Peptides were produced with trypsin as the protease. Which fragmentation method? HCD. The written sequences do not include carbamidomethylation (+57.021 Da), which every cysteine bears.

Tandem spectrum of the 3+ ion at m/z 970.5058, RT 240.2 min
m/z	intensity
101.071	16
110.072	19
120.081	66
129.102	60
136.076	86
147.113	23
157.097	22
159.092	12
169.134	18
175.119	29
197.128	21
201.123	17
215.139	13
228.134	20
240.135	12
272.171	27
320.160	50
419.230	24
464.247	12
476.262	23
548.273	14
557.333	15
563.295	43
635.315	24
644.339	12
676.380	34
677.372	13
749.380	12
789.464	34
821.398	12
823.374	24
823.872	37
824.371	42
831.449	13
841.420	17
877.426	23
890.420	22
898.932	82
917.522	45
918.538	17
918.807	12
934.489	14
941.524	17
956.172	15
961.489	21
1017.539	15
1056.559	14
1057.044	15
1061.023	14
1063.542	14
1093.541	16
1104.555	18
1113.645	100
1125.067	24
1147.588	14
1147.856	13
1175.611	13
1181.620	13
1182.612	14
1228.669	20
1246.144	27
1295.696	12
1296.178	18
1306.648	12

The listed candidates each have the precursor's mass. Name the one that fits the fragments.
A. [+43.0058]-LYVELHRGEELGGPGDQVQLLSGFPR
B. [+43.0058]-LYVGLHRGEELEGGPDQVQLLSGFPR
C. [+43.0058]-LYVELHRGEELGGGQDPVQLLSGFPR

C, which is [+43.0058]-LYVELHRGEELGGGQDPVQLLSGFPR. Matching the b and y ions to the spectrum gives 18 for A, 13 for B and 22 for C.

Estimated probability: 0.99
Annotation:
1113.645,y10
136.076,immonium Y
898.932,b16^2+
120.081,immonium F
129.102,a1
320.160,b2
917.522,y8
563.295,y5
676.380,y6
789.464,y7
175.119,y1
1246.144,b23^2+
272.171,y2
635.315,b10^2+
419.230,b3
1125.067,y21^2+
476.262,y4
890.420,b16-NH3^2+
157.097,b1
197.128,int PV
228.134,int VQ
1228.669,y11
110.072,immonium H
169.134,int PV-CO
841.420,b15^2+
201.123,int LS
101.071,immonium Q
557.333,y10^2+
1056.559,y20^2+
548.273,b4
1061.023,b19^2+
1181.620,y22^2+